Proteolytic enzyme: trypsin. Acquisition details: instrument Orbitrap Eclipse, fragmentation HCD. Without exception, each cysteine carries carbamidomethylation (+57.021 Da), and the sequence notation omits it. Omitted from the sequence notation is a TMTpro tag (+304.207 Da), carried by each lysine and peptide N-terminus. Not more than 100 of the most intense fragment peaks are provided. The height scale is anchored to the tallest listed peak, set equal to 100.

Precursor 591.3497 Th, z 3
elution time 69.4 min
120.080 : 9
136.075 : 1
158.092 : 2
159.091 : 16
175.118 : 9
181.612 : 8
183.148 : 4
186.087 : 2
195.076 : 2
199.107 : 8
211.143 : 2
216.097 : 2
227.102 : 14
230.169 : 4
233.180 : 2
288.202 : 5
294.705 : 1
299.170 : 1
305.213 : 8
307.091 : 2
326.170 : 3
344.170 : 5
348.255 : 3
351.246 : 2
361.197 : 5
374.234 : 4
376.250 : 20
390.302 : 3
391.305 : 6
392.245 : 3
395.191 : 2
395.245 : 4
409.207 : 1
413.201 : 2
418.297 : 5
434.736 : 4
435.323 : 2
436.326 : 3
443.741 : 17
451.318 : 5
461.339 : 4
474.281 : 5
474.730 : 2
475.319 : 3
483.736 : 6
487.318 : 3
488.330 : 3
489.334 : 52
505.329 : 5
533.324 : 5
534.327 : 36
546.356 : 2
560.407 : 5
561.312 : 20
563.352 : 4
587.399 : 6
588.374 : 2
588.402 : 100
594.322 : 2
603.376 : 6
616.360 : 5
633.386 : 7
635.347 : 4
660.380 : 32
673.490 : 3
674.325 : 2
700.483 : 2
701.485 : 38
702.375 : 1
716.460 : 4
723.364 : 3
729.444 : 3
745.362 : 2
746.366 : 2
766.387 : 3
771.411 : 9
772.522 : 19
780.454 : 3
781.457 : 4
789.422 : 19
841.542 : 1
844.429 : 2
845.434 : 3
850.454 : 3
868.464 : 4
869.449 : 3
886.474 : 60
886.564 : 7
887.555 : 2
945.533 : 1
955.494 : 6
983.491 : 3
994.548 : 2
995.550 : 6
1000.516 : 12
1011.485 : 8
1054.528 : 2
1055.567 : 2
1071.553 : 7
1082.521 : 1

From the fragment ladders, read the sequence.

A precursor at m/z 591.3497 with charge 3+ means a neutral mass of 1771.027 Da.

y ions read from the C-terminal end; the starting point is water plus a proton (19.018):
y1 175.118: +156.100 = R
y2 361.197: +186.079 = W
y3 474.281: +113.084 = L/I
y4 561.312: +87.031 = S
y5 660.380: +99.068 = V
y6 789.422: +129.042 = E
y7 886.474: +97.052 = P
y8 1000.516: +114.042 = N
y9 1071.553: +71.037 = A
From the final y ion to the whole peptide (MH+): 700.48 = unidentified residues

b ladder (N-terminus first), start = proton (1.007):
b1 376.250: +375.243 = A with the terminal +304.21
b2 489.334: +113.084 = L/I
b3 588.402: +99.068 = V
b4 701.485: +113.083 = L/I
b5 772.522: +71.037 = A
b6 886.564: +114.042 = N

Result: ALVLANPEVSLWR, 1771.032 Da (calculated). Note that the steps do not separate L from I.

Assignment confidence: confident
Fragment matches:
158.092: y1-17
159.091: immonium W
175.118: y1
186.087: internal AN
199.107: internal PE-28
227.102: internal PE
299.170: internal LAN
305.213: cleaved tag
326.170: internal PEV
344.170: y2-17
348.255: a1
361.197: y2
376.250: b1
413.201: internal PEVS
434.736: y7-18^2+
443.741: y7^2+
461.339: a2
474.281: y3
489.334: b2
560.407: a3
561.312: y4
588.402: b3
660.380: y5
673.490: a4
701.485: b4
771.411: y6-18
772.522: b5
789.422: y6
868.464: y7-18
869.449: y7-17
886.474: y7
886.564: b6
983.491: y8-17
1000.516: y8
1054.528: y9-17
1071.553: y9